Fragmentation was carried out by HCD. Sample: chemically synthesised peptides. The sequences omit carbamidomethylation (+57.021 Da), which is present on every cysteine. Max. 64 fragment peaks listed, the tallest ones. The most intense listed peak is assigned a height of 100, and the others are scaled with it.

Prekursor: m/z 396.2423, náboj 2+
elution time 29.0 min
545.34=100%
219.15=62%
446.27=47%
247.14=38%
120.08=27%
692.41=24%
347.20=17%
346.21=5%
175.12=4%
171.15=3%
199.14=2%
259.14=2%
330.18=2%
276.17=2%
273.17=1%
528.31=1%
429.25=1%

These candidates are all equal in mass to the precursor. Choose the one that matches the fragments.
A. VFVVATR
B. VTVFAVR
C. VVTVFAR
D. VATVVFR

The answer is A. Matched b and y ion counts: 9 for A, 2 for B, 3 for C and 2 for D.

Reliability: high
Ion assignments: 545.34 -> y(5), 219.15 -> a(2), 446.27 -> y(4), 247.14 -> b(2), 120.08 -> imm. F, 692.41 -> y(6), 347.20 -> y(3), 346.21 -> b(3), 175.12 -> y(1), 171.15 -> int. VV-28, 199.14 -> int. VV, 259.14 -> y(2)-17, 330.18 -> y(3)-17, 276.17 -> y(2), 273.17 -> y(5)^2, 528.31 -> y(5)-17, 429.25 -> y(4)-17